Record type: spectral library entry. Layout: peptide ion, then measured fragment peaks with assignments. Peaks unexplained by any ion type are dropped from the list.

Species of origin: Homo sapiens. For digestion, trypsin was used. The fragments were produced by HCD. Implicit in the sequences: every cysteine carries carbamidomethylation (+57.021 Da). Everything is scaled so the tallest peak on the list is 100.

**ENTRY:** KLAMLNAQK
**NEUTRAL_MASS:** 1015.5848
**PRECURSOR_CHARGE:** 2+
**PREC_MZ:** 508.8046
   ProductMz     Height %   assignment
--------------------------------------
     129.103           95       y1-H2O
     130.087            7       y1-NH3
     147.114           12           y1
     186.089            1  NA internal
     203.086            1  AM internal
     214.193            4           a2
     224.177            7       b2-H2O
     225.161            5       b2-NH3
     228.135            1  LN internal
     242.188            9           b2
     257.163            4       y2-H2O
     258.147            9       y2-NH3
     275.173            7           y2
     295.213            2       b3-H2O
     296.199            4       b3-NH3
     299.174            3 LNA internal
     313.226            4           b3
     314.148            2 NAQ internal
     316.171            3 LAM internal
     346.211           11           y3
     371.720            3        b7 2+
     427.236            3       b4-NH3
     430.213            4 AMLN internal
     443.228            4       y4-NH3
     444.270            4           b4
     460.256           15           y4
     500.290           21 precursor-NH3 2+
     529.359            1           a5
     556.319            1       y5-NH3
     557.354            5           b5
     573.339           17           y5
     654.370            3       b6-NH3
     671.395            7           b6
     687.352            2       y6-NH3
     704.381           22           y6
     742.430            7           b7
     758.396            7       y7-NH3
     775.418          100           y7
     853.468            2       b8-NH3
     870.492            7           b8
     871.479            8       y8-NH3
     888.503           59           y8
Reliability: 0.99

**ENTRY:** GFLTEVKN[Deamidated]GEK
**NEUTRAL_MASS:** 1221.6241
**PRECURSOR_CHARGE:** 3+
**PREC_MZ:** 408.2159
   ProductMz     Height %   assignment
--------------------------------------
     120.081           77        imm F
     129.103           20       y1-H2O
     130.087           10       y1-NH3
     147.114           11           y1
     177.103          100           a2
     187.145           14 LT-CO internal
     197.129            8 LT-H2O internal
     203.103            6 TE-CO internal
     205.098           15           b2
     215.139            8  LT internal
     228.172            2  VK internal
     231.098           12  TE internal
     233.164            2 FL-CO internal
     261.162            1  FL internal
     326.171            9 LTE-H2O internal
     330.167            1 TEV internal
     333.177           16           y3
     338.187            3        y6 2+
     344.182            3 LTE internal
     393.704           11    y7-H2O 2+
     402.710            8        y7 2+
     430.193            8       y4-H2O
     444.228            7    y8-H2O 2+
     448.205           35           y4
     453.234           52        y8 2+
     500.771           14    y9-H2O 2+
     509.776           44        y9 2+
     558.290            3       y5-H2O
     576.299           14           y5
     675.369           22           y6
     786.397            6       y7-H2O
     804.412           19           y7
     887.446            2       y8-H2O
     905.456           14           y8
Reliability: 0.99

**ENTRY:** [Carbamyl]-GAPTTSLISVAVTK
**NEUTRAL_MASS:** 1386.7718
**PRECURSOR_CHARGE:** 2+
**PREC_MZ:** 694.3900
   ProductMz     Height %   assignment
--------------------------------------
     101.035           23           b1
     129.102          100       y1-H2O
     130.086           37       y1-NH3
     144.077           10           a2
     147.113           80           y1
     172.072           19           b2
     248.161           55           y2
     258.144            9 SVA internal
     270.179           32 VAV internal
     347.230           21           y3
     357.214            8 SVAV internal
     387.187            8 PTTS internal
     418.266           36           y4
     453.207           10       b5-H2O
     517.338           14           y5
     604.365           54           y6
     717.450           52           y7
    1018.614           41          y10
Reliability: 0.99

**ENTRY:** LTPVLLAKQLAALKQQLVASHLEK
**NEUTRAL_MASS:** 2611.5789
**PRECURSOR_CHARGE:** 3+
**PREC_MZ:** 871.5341
   ProductMz     Height %   assignment
--------------------------------------
     110.072            3        imm H
     129.103           16       y1-H2O
     147.113            2           y1
     187.144           19           a2
     197.129           16       b2-H2O
     215.138           14           b2
     242.150            3  QL internal
     276.155            5           y2
     294.182            4       b3-H2O
     298.175            3 TPV internal
     310.212           12 PVL internal
     389.239            6           y3
     494.337            7 PVLLA internal
     524.350            4           b5
     613.331            6           y5
     640.868            5       y11 2+
     684.367           16           y6
     783.434           12           y7
     800.159          100       y22 3+
     833.839            6       y23 3+
     865.539            5 precursor-H2O 3+
     880.516            6   y16-NH3 2+
     889.033            6       y16 2+
     896.518            8           y8
     953.074           16       y17 2+
     988.589           21       y18 2+
    1024.580            7           y9
    1045.133           14       y19 2+
    1101.669           20       y20 2+
    1135.625            7      y10-NH3
    1152.640            7          y10
    1199.740           37       y22 2+
    1280.717            6          y11
    1332.878            5          b13
Reliability: 0.99

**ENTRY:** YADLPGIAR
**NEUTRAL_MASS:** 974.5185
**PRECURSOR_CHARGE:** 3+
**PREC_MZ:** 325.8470
   ProductMz     Height %   assignment
--------------------------------------
     136.076           88        imm Y
     158.093           12       y1-NH3
     175.119           51           y1
     207.113           15           a2
     229.130           16       y2-NH3
     235.108           37           b2
     246.156           65           y2
     350.135          100           b3
     359.239           10           y3
     416.262           85           y4
     513.315           28           y5
     975.529           12    precursor
Reliability: 0.99